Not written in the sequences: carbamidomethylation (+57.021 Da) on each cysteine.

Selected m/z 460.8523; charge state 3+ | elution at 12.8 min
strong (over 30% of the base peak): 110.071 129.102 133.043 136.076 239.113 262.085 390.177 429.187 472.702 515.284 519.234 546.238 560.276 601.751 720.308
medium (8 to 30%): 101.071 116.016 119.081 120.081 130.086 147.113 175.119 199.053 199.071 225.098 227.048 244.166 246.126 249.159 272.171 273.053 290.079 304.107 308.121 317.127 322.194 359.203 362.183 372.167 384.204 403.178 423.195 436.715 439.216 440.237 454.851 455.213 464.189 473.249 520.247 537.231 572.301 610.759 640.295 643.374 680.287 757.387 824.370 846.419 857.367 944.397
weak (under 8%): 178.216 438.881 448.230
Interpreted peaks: y1 (175.119) | y2 (272.171) | y3 (359.203) | y4 (473.249) | y5 (560.276) | y6 (720.308) | y7 (857.367) | y7²⁺ (429.187) | y8 (944.397) | y8²⁺ (472.702) | y9²⁺ (546.238) | y10²⁺ (610.759) | b2 (290.079) | y8-NH3²⁺ (464.189) | y9-H2O²⁺ (537.231) | y10-H2O²⁺ (601.751) | a1 (133.043) | a2 (262.085) | parent-H2O³⁺ (454.851) | internal SH (225.098) | internal FSH (372.167) | immonium H (110.071) | immonium F (120.081)
Interpretation: CEFSHCSNSPR
How sure: 0.99
Other possibilities: none close
Mods: only the fixed ones; Molecular formula: C54H81N19O20S2; Precursor error: +0.3 ppm; Bonds covered: 10 of 10; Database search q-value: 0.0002

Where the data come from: The sample: run type: standard; material: synthetic tryptic peptide pool. How were the spectra acquired? On Orbitrap Fusion ETD, using HCD. Origin: chemical peptide synthesis.